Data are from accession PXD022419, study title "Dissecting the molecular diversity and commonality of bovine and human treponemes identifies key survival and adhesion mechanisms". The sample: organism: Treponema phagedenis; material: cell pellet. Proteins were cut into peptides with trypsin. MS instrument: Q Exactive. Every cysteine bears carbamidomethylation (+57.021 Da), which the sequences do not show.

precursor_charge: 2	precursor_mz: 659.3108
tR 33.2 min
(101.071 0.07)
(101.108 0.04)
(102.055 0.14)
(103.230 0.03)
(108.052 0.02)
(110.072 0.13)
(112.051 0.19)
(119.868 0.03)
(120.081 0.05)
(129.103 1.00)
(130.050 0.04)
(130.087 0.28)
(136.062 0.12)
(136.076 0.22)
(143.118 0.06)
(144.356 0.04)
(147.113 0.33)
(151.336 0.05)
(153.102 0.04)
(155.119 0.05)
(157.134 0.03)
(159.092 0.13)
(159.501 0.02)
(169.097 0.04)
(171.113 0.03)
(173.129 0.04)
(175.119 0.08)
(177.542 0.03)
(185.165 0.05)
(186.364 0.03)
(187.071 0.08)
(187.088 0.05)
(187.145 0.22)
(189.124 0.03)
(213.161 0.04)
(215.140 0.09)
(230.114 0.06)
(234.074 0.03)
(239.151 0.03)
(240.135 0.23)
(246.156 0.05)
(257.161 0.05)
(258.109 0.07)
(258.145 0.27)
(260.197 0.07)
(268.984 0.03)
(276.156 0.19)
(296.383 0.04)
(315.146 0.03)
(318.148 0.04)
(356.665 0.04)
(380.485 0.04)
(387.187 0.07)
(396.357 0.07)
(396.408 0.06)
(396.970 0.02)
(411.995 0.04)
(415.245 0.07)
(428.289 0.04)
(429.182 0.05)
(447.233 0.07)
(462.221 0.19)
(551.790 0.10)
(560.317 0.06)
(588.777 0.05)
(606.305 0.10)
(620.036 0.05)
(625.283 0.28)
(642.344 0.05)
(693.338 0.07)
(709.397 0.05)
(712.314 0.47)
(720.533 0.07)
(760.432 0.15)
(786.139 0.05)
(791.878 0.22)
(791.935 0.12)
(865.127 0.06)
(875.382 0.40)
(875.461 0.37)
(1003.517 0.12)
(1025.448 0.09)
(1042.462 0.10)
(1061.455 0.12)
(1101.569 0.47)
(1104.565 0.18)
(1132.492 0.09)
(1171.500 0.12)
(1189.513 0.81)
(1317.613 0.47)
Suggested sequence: KGAWYSYGEEK
Confidence: 99%
Modifications: none | Bond coverage: 9 of 10 | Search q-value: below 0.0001 | Protein: Protein RecA (recA, A0A0B7H0C5) | Residues: 301-311 | Stretches of unproven order: G8-E9
Matched peaks: 101.108: a1; 102.055: Imm-E; 129.103: y1-18; 130.087: y1-17; 136.076: Imm-Y; 147.113: y1; 159.092: Imm-W; 169.097: b2-17; 187.071: internal GE; 239.151: b3-18; 240.135: b3-17; 257.161: b3; 258.145: y2-18; 276.156: y2; 315.146: internal GAW; 356.665: y6^2; 387.187: y3-18; 429.182: y7-18^2; 462.221: y4; 606.305: b5; 625.283: y5; 693.338: b6; 712.314: y6; 875.382: y7; 1025.448: b9-17; 1042.462: b9; 1061.455: y8; 1132.492: y9; 1171.500: b10; 1189.513: y10; 1317.613: parent